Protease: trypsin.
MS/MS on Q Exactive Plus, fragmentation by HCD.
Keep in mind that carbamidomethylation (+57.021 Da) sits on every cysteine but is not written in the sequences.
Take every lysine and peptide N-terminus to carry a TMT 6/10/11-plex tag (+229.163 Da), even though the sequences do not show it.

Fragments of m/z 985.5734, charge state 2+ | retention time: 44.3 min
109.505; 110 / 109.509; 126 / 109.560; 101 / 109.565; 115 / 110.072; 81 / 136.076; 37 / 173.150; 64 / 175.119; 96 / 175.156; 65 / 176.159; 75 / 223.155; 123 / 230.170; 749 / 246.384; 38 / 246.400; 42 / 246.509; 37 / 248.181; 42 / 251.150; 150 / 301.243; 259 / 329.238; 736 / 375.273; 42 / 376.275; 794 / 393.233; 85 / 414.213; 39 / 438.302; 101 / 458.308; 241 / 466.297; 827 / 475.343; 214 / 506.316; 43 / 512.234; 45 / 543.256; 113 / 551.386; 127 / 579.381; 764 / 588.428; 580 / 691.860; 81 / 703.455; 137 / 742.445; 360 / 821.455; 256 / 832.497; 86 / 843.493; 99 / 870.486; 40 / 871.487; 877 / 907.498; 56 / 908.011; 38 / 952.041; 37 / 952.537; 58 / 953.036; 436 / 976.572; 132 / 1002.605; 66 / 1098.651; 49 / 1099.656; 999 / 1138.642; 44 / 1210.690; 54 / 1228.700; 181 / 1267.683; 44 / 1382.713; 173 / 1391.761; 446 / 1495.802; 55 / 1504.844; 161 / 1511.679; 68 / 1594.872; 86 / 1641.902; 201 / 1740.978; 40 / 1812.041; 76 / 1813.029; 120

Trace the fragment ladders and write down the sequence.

The neutral mass of the precursor (m/z 985.5734, 2+) is 1969.132 Da.

Stepping through the y ions from the C-terminus, beginning from water plus a proton (19.018):
y1 376.275: +357.257 = K(+229.16)
y2 475.343: +99.068 = V
y3 588.428: +113.085 = L/I
y4 703.455: +115.027 = D
y5 832.497: +129.042 = E
y7 1002.605: +170.108 = a gap that may be A + V, or G + L/I (this step gives no order)
y8 1099.656: +97.051 = P
y9 1228.700: +129.044 = E
y10 1391.761: +163.061 = Y
y11 1504.844: +113.083 = L/I
y12 1641.902: +137.058 = H
Delta (MH+ - last y): 328.24 = V with the terminal +229.16

Reading from the N-terminal end, the b series starts at a proton (1.007):
b1 329.238: +328.231 = V with the terminal +229.16
b2 466.297: +137.059 = H
b3 579.381: +113.084 = L/I
b4 742.445: +163.064 = Y
b5 871.487: +129.042 = E
b(n) 1138.642: +267.155 = a stretch of undetermined residues
b(n) 1267.683: +129.041 = E
b(n) 1382.713: +115.030 = D
b(n) 1495.802: +113.089 = L/I
b(n) 1594.872: +99.070 = V
From the final b ion to the full peptide (MH+, water subtracted): 357.26 = K(+229.16)

The steps fix VHLYEP{170.108}EDLVK, where a mass stands for residues that they leave open. Leu and Ile weigh the same, so both are written L.

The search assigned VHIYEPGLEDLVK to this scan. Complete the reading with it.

Gap 170.108 -> GL (170.106)
Peptide mass: 1969.129 Da (calculated).

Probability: 99%
Assigned peaks: 376.275 y1 +K; 475.343 y2 +V; 588.428 y3 +L; 703.455 y4 +D; 832.497 y5 +E; 1002.605 y7 +GL; 1099.656 y8 +P; 1228.700 y9 +E; 1391.761 y10 +Y; 1504.844 y11 +I; 1641.902 y12 +H; 821.455 y12++; 329.238 b1 +V; 466.297 b2 +H; 579.381 b3 +I; 742.445 b4 +Y; 871.487 b5 +E; 1138.642 b8 +PGL; 1267.683 b9 +E; 1382.713 b10 +D; 691.860 b10++; 1495.802 b11 +L; 1594.872 b12 +V; 1210.690 y9-H2O; 301.243 a1; 438.302 a2; 551.386 a3; 843.493 a5; 976.572 precursor-H2O++; 223.155 int. HI-CO; 251.150 int. HI; 414.213 int. HIY; 512.234 int. PGLED; 543.256 int. HIYE; 110.072 imm H; 136.076 imm Y; 230.170 whole tag